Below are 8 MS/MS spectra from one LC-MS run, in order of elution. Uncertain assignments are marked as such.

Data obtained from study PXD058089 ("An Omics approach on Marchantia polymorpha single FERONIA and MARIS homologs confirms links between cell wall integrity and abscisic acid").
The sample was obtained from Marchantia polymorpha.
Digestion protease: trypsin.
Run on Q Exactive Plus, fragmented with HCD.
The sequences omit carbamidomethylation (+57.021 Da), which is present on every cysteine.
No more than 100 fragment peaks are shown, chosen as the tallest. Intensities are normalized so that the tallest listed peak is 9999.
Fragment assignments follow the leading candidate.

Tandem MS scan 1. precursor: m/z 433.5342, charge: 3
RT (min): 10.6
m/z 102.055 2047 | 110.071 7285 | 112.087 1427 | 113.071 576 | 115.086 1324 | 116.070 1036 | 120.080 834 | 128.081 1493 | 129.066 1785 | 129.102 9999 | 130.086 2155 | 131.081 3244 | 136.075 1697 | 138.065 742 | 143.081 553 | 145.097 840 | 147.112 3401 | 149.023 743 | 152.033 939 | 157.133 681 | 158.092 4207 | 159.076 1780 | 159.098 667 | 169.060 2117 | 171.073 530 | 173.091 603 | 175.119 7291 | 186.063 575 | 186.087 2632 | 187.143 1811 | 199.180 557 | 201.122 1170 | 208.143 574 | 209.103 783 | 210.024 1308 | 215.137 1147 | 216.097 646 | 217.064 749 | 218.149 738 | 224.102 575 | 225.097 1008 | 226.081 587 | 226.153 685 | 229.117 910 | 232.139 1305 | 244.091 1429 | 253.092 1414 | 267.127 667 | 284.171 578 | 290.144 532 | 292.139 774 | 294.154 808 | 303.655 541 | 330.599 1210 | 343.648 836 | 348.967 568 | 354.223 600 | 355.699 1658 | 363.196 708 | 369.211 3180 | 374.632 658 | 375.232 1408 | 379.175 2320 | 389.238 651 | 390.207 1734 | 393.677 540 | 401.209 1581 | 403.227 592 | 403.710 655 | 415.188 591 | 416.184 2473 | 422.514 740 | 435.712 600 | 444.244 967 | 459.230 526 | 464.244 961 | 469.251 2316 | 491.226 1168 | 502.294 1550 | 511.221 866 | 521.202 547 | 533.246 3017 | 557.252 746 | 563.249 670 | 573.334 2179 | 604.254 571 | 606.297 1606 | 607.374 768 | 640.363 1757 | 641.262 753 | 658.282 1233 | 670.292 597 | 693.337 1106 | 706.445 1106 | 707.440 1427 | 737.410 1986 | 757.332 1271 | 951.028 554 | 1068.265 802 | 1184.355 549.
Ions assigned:
| m/z | ion |
|---|---|
| 102.06 | imm E |
| 110.07 | imm H |
| 112.09 | imm R-17 |
| 158.09 | a2 |
| 169.06 | b2-17 |
| 175.12 | y1 |
| 186.09 | b2 |
| 267.13 | y4^2 |
| 379.18 | y6^2 |
| 435.71 | y7^2 |
| 469.25 | y4-64 |
| 491.23 | y8-18^2 |
| 533.25 | y4 |
| 557.25 | y9^2 |
| 670.29 | y5 |
| 693.34 | y6-64 |
| 757.33 | y6 |
Shortlist:
- GQNEISHPM(ox)NR	low

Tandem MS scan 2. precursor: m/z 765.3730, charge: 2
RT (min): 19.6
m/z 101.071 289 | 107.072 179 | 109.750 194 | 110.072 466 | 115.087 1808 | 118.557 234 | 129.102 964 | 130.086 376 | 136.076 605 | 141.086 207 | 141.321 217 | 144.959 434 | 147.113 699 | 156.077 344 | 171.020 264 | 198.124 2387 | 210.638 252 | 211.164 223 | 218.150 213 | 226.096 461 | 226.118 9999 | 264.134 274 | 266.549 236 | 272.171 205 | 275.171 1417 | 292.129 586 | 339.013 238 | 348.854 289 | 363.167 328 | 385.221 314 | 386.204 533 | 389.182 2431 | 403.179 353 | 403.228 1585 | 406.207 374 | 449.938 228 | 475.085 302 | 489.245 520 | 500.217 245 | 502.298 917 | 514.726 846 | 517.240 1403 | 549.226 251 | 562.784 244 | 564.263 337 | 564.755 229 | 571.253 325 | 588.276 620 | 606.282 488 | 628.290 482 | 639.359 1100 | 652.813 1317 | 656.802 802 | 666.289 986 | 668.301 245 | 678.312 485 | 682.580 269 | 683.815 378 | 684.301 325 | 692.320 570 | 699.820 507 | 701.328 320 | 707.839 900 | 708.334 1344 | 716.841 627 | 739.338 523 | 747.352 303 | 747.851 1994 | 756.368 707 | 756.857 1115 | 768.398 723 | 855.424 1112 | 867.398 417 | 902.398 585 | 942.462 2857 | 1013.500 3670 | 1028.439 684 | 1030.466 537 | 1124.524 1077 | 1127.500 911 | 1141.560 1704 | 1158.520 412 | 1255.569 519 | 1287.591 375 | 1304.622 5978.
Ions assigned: none
Shortlist: no peptide assigned

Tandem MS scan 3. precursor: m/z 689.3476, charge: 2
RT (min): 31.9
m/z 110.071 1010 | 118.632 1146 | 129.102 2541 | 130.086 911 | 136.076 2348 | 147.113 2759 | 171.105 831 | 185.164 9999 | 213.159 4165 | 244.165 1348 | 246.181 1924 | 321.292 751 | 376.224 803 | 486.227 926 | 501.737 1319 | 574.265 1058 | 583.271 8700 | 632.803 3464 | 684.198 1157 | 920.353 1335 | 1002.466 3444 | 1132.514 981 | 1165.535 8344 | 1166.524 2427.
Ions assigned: none
Shortlist: none found

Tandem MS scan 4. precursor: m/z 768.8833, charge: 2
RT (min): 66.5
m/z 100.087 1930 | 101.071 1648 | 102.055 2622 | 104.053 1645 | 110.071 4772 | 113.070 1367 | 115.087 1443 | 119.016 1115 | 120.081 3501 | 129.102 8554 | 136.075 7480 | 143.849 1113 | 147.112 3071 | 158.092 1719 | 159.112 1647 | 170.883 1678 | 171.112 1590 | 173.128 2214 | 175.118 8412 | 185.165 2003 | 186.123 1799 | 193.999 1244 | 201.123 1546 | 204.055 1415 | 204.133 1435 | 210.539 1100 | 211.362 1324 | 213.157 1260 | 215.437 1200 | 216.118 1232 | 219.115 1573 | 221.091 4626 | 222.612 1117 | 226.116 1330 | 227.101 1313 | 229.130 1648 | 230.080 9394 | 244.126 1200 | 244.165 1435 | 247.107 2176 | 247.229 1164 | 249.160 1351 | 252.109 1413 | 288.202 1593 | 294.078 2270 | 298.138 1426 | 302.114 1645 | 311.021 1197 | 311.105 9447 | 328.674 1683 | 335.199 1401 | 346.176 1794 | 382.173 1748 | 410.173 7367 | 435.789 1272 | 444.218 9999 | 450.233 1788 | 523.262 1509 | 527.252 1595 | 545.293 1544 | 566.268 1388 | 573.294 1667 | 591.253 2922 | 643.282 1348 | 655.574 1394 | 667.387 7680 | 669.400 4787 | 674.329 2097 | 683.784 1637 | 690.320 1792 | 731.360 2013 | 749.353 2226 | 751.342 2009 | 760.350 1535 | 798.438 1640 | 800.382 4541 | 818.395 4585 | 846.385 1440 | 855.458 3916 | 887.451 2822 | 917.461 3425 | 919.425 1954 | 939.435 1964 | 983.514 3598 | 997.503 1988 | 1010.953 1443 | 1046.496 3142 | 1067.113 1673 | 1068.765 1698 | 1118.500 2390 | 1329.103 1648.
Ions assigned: none
Shortlist: not identified

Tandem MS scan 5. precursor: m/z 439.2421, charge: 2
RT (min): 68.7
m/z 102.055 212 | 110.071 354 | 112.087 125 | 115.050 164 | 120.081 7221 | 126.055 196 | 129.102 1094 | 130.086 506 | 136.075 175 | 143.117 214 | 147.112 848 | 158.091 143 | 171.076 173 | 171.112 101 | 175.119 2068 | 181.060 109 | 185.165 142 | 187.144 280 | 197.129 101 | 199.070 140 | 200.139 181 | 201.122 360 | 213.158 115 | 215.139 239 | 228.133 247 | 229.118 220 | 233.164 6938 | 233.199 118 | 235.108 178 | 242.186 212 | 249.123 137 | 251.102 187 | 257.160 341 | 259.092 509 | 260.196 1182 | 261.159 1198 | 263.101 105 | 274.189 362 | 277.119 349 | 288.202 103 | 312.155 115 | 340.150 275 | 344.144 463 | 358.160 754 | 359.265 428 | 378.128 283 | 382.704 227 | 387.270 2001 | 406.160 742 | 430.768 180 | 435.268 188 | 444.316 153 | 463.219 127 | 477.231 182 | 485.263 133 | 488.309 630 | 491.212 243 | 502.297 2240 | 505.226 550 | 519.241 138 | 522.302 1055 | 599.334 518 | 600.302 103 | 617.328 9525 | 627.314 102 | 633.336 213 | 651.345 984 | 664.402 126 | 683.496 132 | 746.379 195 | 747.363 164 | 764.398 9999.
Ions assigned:
| m/z | ion |
|---|---|
| 112.09 | imm R-17 |
| 120.08 | imm F |
| 158.09 | y1-17 |
| 175.12 | y1 |
| 185.17 | internal LV-28 |
| 201.12 | internal DL-28 |
| 213.16 | internal LV |
| 229.12 | internal DL |
| 233.16 | a2 |
| 235.11 | internal FD-28 |
| 257.16 | y2-17 |
| 261.16 | b2 |
| 263.10 | internal FD |
| 274.19 | y2 |
| 344.14 | internal DDL |
| 378.13 | internal FDD |
| 382.70 | y6^2 |
| 387.27 | y3 |
| 463.22 | a4 |
| 485.26 | y4-17 |
| 491.21 | b4 |
| 502.30 | y4 |
| 600.30 | y5-17 |
| 617.33 | y5 |
| 746.38 | y6-18 |
| 747.36 | y6-17 |
| 764.40 | y6 |
Shortlist:
- IFDDLVR	high
Modified residues: none; Mass error: -1.0 ppm; Stretches of unproven order: none

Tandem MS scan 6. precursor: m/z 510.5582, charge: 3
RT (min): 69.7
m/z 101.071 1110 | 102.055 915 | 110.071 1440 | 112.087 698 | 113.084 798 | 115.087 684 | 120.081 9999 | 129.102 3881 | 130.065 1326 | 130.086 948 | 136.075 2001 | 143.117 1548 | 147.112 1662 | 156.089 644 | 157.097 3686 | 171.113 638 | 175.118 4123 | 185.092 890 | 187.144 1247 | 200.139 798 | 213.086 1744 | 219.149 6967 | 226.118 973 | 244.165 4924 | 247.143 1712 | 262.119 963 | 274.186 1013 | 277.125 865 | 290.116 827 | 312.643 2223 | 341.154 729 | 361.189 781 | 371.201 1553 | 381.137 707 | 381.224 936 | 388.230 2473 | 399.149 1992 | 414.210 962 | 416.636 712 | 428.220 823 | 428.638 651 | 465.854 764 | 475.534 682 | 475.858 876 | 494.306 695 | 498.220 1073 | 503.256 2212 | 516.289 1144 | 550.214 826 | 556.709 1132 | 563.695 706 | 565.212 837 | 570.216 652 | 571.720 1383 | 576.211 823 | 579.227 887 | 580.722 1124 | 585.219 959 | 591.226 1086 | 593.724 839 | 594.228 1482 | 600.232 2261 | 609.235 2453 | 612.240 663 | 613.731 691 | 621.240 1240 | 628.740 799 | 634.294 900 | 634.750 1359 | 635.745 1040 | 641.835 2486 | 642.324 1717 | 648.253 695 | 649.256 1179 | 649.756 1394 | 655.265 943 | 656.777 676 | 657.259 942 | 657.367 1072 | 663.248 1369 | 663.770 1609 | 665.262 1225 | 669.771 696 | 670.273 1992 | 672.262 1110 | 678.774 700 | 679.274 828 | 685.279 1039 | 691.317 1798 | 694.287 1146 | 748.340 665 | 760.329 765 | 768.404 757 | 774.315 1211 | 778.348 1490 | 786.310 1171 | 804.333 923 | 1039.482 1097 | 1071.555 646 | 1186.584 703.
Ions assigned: none
Shortlist: no confident match

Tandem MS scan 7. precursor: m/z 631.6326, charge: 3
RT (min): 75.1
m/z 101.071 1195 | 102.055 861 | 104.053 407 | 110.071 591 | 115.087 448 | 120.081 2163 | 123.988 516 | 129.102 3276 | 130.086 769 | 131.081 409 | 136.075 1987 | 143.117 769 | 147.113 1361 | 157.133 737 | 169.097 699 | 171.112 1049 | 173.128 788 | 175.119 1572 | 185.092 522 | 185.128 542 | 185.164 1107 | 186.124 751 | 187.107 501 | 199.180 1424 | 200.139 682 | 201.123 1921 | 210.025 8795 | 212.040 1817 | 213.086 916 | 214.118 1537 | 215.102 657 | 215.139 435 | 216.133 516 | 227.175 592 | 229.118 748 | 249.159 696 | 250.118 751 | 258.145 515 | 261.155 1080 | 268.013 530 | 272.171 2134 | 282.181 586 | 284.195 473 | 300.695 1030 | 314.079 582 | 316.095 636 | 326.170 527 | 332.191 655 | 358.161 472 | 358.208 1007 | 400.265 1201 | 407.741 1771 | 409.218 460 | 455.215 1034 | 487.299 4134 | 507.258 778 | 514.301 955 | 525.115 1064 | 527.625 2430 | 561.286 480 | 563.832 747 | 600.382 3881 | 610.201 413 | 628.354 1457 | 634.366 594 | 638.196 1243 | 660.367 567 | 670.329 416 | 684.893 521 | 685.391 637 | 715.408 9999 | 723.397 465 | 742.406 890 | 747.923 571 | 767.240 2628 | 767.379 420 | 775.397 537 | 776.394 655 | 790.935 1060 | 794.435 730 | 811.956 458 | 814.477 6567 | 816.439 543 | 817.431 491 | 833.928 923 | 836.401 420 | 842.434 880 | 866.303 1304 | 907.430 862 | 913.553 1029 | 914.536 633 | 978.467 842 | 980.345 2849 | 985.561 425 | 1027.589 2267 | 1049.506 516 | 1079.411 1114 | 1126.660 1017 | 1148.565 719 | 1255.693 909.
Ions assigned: none
Shortlist: no confident match

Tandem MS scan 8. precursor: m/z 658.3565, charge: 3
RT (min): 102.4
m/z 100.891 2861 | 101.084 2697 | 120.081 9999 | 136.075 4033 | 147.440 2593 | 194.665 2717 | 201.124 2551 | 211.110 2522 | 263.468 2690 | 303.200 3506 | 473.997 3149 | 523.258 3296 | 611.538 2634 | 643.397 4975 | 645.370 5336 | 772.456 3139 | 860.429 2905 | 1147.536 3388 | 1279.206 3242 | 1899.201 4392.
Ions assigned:
| m/z | ion |
|---|---|
| 120.08 | imm F |
| 303.20 | y3 |
| 772.46 | y8 |
| 860.43 | b8 |
Shortlist:
- MPAFTIAQNAGVEGAVIVGK	low